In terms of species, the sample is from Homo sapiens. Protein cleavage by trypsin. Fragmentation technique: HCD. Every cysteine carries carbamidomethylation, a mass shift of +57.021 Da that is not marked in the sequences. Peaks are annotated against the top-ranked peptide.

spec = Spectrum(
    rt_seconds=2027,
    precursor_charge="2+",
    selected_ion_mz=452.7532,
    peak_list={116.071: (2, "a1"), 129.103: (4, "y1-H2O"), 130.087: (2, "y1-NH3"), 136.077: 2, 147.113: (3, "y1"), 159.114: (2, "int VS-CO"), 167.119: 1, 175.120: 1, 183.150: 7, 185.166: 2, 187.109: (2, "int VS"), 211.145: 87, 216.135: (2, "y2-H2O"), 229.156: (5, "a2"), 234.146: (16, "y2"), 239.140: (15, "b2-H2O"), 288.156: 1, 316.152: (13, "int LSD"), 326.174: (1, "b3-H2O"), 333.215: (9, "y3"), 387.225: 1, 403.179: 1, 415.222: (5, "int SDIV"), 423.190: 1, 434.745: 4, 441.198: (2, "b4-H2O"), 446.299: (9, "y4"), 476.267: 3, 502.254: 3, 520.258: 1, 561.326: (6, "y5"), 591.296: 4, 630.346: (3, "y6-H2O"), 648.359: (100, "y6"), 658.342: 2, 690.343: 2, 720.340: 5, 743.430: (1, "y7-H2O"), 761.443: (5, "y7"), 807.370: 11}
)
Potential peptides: {"(ac)-TLSDIVSK": "99%"}
Mods: acetylation on the N-terminus
Chemical formula: C39H69N9O15
Calculated monoisotopic mass: 903.4913 Da
Precursor mass error: +0.6 ppm
Bonds covered: 7 of 7
Precursor neutral mass: 903.492 Da
Stretches of unproven order: none